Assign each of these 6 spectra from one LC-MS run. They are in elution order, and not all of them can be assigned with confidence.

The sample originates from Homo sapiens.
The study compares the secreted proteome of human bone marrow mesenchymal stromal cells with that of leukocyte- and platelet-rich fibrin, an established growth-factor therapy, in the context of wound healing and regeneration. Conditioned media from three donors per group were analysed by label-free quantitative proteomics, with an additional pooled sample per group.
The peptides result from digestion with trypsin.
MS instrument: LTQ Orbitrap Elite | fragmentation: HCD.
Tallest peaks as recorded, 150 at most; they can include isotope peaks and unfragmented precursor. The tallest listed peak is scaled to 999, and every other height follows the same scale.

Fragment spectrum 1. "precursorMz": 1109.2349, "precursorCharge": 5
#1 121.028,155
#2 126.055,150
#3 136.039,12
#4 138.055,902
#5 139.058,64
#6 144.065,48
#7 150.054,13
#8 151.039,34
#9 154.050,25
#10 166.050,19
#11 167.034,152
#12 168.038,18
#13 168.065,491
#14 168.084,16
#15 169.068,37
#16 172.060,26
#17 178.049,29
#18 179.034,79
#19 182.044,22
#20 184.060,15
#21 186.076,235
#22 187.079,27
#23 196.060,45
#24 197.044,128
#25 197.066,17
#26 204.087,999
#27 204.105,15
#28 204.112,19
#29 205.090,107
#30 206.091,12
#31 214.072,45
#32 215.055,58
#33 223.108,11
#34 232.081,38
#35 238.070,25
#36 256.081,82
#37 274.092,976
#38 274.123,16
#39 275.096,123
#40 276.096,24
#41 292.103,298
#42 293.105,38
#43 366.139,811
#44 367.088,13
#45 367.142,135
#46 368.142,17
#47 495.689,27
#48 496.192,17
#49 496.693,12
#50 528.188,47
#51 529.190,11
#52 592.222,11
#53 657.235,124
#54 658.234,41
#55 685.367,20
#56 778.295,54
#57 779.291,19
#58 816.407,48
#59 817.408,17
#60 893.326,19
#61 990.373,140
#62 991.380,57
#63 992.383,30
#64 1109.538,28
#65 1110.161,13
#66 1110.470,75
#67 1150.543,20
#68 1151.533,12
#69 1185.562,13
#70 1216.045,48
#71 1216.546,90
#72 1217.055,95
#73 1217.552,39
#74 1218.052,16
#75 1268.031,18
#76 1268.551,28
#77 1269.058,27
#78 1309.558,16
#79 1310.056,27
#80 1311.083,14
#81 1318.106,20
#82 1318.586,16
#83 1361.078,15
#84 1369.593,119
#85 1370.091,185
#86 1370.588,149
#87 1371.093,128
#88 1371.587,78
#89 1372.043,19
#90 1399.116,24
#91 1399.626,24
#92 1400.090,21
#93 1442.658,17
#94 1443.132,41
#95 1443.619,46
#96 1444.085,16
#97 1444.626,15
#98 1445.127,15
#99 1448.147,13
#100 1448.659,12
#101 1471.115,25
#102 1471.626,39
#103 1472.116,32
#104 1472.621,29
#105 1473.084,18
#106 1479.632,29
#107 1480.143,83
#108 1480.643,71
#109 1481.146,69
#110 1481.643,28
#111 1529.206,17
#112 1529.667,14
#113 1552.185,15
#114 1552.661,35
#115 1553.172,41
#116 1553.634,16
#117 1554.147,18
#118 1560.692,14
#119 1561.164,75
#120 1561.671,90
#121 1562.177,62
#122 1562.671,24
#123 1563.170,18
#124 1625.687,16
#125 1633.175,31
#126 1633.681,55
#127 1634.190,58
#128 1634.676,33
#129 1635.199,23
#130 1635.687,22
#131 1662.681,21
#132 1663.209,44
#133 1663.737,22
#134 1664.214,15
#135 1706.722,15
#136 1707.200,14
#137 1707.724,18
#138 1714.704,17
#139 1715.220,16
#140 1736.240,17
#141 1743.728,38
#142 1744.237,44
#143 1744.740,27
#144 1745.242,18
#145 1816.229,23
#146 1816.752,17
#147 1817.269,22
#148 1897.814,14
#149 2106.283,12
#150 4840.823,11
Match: KVSC[Carbamidomethyl]PIMPC[Carbamidomethyl]SNATVPDGEC[Carbamidomethyl]C[Carbamidomethyl]PR with an N-glycan of about 3007 Da, composition not settled
Chance of being right: 90%
Neutral mass: 5541.138 Da
Marked peaks:
oxonium HexNAc fragment 138.055
oxonium HexNAc fragment M+1 139.058
oxonium HexNAc fragment 144.065
oxonium HexNAc-2H2O 168.065
oxonium HexNAc-2H2O M+1 169.068
oxonium HexNAc-H2O 186.076
oxonium HexNAc-H2O M+1 187.079
oxonium HexNAc 204.087
oxonium HexNAc M+1 205.090
oxonium HexNAc M+2 206.091
oxonium NeuAc-H2O 274.092
oxonium NeuAc-H2O M+1 275.096
oxonium NeuAc-H2O M+2 276.096
oxonium NeuAc 292.103
oxonium NeuAc M+1 293.105
oxonium HexHexNAc 366.139
oxonium HexHexNAc M+1 367.142
oxonium HexHexNAc M+2 368.142
y8++ 495.689
y8++ M+1 496.192
y8++ M+2 496.693
oxonium Hex2HexNAc 528.188
oxonium Hex2HexNAc M+1 529.190
oxonium HexHexNAcNeuAc 657.235
oxonium HexHexNAcNeuAc M+1 658.234
b6 685.367
y6 778.295
y6 M+1 779.291
b7 816.407
b7 M+1 817.408
y7 893.326
y8 990.373
y8 M+1 991.380
y8 M+2 992.383
Y1++ 1369.593
Y1++ M+1 1370.091
Y1++ M+2 1370.588
Y1++ M+3 1371.093
Y2++ 1471.115
Y2++ M+1 1471.626
Y2++ M+2 1472.116
Y2++ M+3 1472.621
Y4++ 1633.175
Y4++ M+1 1633.681
Y4++ M+2 1634.190

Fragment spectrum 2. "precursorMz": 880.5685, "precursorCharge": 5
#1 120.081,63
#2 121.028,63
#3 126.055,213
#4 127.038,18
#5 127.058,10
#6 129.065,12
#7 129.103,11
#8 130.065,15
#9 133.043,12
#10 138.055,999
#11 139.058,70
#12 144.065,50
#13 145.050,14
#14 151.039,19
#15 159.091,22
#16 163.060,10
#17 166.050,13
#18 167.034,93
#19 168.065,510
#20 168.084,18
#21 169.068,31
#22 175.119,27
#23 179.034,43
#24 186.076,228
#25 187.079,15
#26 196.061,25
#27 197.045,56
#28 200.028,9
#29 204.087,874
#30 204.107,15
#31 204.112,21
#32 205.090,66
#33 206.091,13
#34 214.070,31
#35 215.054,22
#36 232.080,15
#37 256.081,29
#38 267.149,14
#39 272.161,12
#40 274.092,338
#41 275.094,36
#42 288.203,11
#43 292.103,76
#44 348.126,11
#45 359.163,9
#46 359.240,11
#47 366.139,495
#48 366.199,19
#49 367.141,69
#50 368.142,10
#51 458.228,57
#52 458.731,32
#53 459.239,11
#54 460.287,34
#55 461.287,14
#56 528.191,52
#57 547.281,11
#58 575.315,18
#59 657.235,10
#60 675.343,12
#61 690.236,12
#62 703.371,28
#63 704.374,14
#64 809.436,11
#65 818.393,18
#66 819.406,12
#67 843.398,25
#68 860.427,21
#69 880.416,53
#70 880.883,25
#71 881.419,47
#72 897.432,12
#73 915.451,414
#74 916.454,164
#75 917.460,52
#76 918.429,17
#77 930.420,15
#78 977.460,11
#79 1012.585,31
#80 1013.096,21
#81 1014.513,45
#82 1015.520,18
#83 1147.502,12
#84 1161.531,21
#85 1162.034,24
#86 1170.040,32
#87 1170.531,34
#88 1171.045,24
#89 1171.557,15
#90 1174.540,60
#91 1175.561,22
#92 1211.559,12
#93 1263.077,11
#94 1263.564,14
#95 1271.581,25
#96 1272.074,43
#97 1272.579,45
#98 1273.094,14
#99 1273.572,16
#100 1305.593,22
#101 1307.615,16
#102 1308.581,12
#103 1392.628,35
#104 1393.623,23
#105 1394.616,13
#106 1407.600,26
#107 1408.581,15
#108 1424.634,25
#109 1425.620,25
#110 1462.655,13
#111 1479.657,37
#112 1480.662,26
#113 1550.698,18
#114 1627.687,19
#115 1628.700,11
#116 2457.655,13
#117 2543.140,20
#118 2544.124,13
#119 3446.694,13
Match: GLTFQQNASSMC[Carbamidomethyl]VPDQDTAIR carrying about 2060 Da of N-glycan of unsettled composition
Chance of being right: 90%
Neutral mass: 4397.806 Da
Marked peaks:
F immonium 120.081
C(cam) immonium 133.043
oxonium HexNAc fragment 138.055
oxonium HexNAc fragment M+1 139.058
oxonium HexNAc fragment 144.065
oxonium HexNAc-2H2O 168.065
oxonium HexNAc-2H2O M+1 169.068
y1 175.119
oxonium HexNAc-H2O 186.076
oxonium HexNAc-H2O M+1 187.079
oxonium HexNAc 204.087
oxonium HexNAc M+1 205.090
oxonium HexNAc M+2 206.091
b3 272.161
oxonium NeuAc-H2O 274.092
oxonium NeuAc-H2O M+1 275.094
y2 288.203
oxonium NeuAc 292.103
y3 359.240
oxonium HexHexNAc 366.139
oxonium HexHexNAc M+1 367.141
oxonium HexHexNAc M+2 368.142
y8++ 458.228
y8++ M+1 458.731
y4 460.287
y4 M+1 461.287
oxonium Hex2HexNAc 528.191
b5 547.281
y5 575.315
b6 675.343
y6 703.371
y6 M+1 704.374
y7 818.393
b8-NH3 843.398
b8 860.427
y8-H2O 897.432
y8 915.451
y8 M+1 916.454
y8 M+2 917.460
b9-NH3 930.420
y9 1014.513
y9 M+1 1015.520
Y0++ 1170.040
y10 1174.540
Y1++ 1271.581
Y1++ M+1 1272.074
Y1++ M+2 1272.579
y11 1305.593
y12 1392.628
y12 M+1 1393.623
y12 M+2 1394.616
b13-NH3 1407.600
b13 1424.634
y13 1479.657
y13 M+1 1480.662
y14 1550.698

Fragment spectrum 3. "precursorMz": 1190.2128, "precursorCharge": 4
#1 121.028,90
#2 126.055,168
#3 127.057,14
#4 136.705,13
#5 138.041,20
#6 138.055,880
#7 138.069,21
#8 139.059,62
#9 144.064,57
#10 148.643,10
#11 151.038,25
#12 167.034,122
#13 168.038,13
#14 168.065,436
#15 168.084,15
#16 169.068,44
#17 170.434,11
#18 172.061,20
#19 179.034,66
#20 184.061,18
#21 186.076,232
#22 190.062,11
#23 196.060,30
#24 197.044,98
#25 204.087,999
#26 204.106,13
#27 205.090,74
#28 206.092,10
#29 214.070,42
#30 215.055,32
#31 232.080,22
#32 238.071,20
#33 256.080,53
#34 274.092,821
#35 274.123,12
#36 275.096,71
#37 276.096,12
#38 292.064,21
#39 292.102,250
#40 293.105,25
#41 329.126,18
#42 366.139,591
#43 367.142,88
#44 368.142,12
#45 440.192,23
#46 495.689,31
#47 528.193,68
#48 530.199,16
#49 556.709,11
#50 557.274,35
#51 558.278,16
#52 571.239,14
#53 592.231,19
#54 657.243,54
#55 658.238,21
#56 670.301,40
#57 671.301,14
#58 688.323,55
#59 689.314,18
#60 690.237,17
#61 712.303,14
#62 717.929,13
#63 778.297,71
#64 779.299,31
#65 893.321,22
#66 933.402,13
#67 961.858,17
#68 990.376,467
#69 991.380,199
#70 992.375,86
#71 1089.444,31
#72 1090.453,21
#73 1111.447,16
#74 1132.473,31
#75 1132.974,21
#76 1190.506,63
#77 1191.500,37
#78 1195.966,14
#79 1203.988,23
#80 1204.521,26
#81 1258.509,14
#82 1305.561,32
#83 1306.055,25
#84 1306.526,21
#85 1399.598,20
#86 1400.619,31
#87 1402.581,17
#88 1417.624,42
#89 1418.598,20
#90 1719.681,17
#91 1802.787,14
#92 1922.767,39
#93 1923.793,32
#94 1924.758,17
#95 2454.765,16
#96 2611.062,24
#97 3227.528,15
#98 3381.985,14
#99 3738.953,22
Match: unidentified
Neutral mass: 4756.822 Da

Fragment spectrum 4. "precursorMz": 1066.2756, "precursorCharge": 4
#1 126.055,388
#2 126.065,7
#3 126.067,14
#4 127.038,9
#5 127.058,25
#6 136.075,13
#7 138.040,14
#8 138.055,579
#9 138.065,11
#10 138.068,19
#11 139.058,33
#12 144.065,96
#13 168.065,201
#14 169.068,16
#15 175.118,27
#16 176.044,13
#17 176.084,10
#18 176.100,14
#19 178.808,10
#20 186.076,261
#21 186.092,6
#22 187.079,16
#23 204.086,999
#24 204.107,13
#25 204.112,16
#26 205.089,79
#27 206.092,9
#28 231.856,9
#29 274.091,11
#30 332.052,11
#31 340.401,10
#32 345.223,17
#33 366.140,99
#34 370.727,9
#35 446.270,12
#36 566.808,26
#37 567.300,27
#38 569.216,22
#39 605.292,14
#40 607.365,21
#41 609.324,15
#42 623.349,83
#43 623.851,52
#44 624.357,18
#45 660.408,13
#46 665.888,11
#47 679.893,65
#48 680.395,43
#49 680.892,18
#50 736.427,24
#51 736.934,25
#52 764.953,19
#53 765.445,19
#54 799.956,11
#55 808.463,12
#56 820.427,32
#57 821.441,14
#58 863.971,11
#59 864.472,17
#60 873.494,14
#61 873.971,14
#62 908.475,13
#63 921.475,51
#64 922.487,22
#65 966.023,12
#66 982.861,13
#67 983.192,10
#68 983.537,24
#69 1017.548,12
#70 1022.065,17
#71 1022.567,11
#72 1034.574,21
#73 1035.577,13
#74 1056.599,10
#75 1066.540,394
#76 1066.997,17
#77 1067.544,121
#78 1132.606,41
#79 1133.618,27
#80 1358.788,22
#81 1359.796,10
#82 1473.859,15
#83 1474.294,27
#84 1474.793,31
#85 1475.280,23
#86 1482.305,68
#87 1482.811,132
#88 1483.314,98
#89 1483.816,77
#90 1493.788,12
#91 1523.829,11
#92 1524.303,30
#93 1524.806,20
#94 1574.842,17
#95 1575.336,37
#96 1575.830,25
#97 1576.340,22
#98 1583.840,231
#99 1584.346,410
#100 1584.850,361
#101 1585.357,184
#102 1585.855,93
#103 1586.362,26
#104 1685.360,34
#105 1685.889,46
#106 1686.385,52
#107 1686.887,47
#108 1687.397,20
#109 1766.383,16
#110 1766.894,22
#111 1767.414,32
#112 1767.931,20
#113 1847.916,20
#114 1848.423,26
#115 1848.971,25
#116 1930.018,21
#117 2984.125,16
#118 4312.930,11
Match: LSLHRPALEDLLLGSEAN[Glycan:HexNAc4Hex3]LTC[Carbamidomethyl]TLTGLR
Chance of being right: 90%
Precursor mass error: +1.5 ppm | Backbone bonds with an ion: 14 of 26 | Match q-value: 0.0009 | Neutral mass: 4261.073 Da
Marked peaks:
oxonium HexNAc fragment 138.055
oxonium HexNAc fragment M+1 139.058
oxonium HexNAc fragment 144.065
oxonium HexNAc-2H2O 168.065
oxonium HexNAc-2H2O M+1 169.068
y1 175.118
oxonium HexNAc-H2O 186.076
oxonium HexNAc-H2O M+1 187.079
oxonium HexNAc 204.086
oxonium HexNAc M+1 205.089
oxonium HexNAc M+2 206.092
y3 345.223
oxonium HexHexNAc 366.140
y4 446.270
b10++ 566.808
b5 607.365
b11++ 623.349
b11++ M+1 623.851
b11++ M+2 624.357
y6 660.408
b12++ 679.893
b12++ M+1 680.395
b12++ M+2 680.892
b13++ 736.427
b13++ M+1 736.934
b14++ 764.953
b15-NH3++ 799.956
b15++ 808.463
y7 820.427
b16-H2O++ 863.971
b16-NH3++ 864.472
y8 921.475
y9-NH3 1017.548
b19++ 1022.065
b19++ M+1 1022.567
y9 1034.574
y9 M+1 1035.577
b10 1132.606
b10 M+1 1133.618
b12 1358.788
b12 M+1 1359.796
Y0++ 1482.305
Y0++ M+1 1482.811
Y0++ M+2 1483.314
Y0++ M+3 1483.816
Y1++ 1583.840
Y1++ M+1 1584.346
Y1++ M+2 1584.850
Y1++ M+3 1585.357
Y2++ 1685.360
Y3++ 1766.383
Y3++ M+1 1766.894
b18 1930.018

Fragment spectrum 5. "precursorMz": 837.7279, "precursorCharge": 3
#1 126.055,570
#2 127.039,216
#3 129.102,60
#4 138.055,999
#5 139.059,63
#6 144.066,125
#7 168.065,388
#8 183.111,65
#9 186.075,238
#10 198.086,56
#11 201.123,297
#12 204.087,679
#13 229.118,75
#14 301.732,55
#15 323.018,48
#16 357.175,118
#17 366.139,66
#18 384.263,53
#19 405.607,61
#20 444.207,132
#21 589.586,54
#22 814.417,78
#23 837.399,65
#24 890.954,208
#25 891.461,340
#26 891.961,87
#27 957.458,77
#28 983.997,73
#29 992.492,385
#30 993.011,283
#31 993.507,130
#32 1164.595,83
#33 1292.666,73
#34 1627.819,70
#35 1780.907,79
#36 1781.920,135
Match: DLQSLEDILHQVEN[Glycan:HexNAc2Hex2]K
Chance of being right: 90%
Precursor mass error: -1.1 ppm | Backbone bonds with an ion: 5 of 14 | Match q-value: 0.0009 | Neutral mass: 2510.162 Da
Marked peaks:
y1-H2O 129.102
oxonium HexNAc fragment 138.055
oxonium HexNAc fragment M+1 139.059
oxonium HexNAc fragment 144.066
oxonium HexNAc-2H2O 168.065
oxonium HexNAc-H2O 186.075
a2 201.123
oxonium HexNAc 204.087
b2 229.118
b3 357.175
oxonium HexHexNAc 366.139
b4 444.207
Y0++ 890.954
Y0++ M+1 891.461
Y0++ M+2 891.961
Y1++ 992.492
b10 1164.595
b11 1292.666
Y0 1780.907
Y0 M+1 1781.920

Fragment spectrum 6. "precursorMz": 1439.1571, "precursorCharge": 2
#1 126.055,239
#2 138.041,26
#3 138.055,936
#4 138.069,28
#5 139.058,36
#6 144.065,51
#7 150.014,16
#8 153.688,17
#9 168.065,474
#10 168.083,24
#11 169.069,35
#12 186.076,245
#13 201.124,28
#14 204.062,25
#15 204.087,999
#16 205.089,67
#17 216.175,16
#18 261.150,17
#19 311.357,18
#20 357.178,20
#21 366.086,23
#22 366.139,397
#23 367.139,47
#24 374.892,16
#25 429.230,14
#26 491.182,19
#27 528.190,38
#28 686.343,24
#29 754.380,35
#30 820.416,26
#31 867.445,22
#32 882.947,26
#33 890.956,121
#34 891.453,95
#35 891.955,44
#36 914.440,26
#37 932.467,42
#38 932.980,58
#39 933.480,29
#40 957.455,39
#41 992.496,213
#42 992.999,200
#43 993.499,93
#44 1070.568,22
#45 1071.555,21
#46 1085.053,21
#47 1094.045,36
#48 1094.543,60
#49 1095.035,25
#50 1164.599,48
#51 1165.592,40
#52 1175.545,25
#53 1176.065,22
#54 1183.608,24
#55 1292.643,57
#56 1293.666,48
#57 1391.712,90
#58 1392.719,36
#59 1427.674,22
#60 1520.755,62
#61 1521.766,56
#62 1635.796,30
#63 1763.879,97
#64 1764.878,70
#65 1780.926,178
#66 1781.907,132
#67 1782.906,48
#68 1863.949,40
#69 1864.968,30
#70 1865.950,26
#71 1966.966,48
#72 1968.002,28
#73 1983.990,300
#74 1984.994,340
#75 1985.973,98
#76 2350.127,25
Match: DLQSLEDILHQVEN[Glycan:HexNAc3Hex3]K with an M+1 precursor
Chance of being right: 90%
Backbone bonds with an ion: 8 of 14 | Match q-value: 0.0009 | Neutral mass: 2876.300 Da (M+1 peak)
Marked peaks:
oxonium HexNAc fragment 138.055
oxonium HexNAc fragment M+1 139.058
oxonium HexNAc fragment 144.065
oxonium HexNAc-2H2O 168.065
oxonium HexNAc-2H2O M+1 169.069
oxonium HexNAc-H2O 186.076
a2 201.124
oxonium HexNAc 204.087
oxonium HexNAc M+1 205.089
b3 357.178
oxonium HexHexNAc 366.139
oxonium HexHexNAc M+1 367.139
oxonium Hex2HexNAc 528.190
b6 686.343
y6 754.380
Y0++ 890.956
Y0++ M+1 891.453
Y0++ M+2 891.955
b8 914.440
Y1++ 992.496
Y1++ M+1 992.999
Y1++ M+2 993.499
Y2++ 1094.045
Y2++ M+1 1094.543
Y2++ M+2 1095.035
b10 1164.599
b10 M+1 1165.592
b11 1292.643
b12 1391.712
b12 M+1 1392.719
b13 1520.755
b13 M+1 1521.766
Y0 1780.926
Y1 1983.990
Y1 M+1 1984.994